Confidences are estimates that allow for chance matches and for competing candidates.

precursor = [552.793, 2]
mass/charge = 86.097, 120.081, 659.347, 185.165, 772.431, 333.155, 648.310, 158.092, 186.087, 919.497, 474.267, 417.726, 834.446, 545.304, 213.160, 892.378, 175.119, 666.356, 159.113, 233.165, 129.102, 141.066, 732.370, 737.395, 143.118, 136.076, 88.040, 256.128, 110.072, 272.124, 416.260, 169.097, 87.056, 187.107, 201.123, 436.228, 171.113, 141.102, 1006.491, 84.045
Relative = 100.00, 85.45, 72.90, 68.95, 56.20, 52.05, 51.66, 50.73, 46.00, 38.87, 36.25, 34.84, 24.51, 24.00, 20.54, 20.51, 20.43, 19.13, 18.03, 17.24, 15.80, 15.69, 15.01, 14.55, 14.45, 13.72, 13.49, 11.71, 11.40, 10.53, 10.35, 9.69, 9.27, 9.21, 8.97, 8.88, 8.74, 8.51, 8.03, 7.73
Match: NAFLNAPTTR - 99%
Modified residues: none
Bond coverage: 6 of 9
Protein match: Axoneme-associated protein GASP-180 (GL50803_0016745, A8BBT5)
Location: 612-621
Order not shown by the fragments: N1-A2, P7-T9
What each peak is:
ion	m/z
immonium L/I	86.097
immonium F	120.081
y6	659.347
y7	772.431
b3	333.155
a2	158.092
b2	186.087
y8	919.497
y4	474.267
y5	545.304
y1	175.119
internal AP	169.097
a1	87.056
internal AP-CO	141.102

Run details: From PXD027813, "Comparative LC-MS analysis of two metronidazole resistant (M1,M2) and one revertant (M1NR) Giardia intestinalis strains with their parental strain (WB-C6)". Sample origin: Giardia lamblia ATCC 50803. Experimental condition: material: trophozoite cells; medium: TYI-S-33; strain: WB-C6; genotype: parental, metronidazole sensitive. Proteolysis: trypsin. MS instrument: Q Exactive Plus | fragmentation: HCD.